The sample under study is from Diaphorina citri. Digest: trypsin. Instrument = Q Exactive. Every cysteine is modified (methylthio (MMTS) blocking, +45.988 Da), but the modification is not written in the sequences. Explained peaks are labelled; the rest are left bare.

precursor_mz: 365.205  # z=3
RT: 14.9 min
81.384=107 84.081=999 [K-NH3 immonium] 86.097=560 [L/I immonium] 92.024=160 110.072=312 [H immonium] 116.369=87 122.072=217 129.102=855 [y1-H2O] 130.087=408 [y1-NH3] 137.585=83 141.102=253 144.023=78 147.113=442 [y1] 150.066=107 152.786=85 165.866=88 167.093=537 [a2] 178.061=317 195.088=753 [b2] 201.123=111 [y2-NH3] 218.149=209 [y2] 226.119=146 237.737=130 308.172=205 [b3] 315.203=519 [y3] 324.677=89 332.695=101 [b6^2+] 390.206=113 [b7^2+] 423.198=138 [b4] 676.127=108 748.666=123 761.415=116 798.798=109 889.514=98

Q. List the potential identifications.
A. GHLDKLDPAK - very strong, 99%

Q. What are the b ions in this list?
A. b2, b3, b4, b6 and b7.

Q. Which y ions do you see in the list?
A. y1, y2 and y3.

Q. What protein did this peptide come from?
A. ATP synthase subunit alpha, mitochondrial-like (LOC108253615, A0A3Q0JCM3), residues 487 to 496.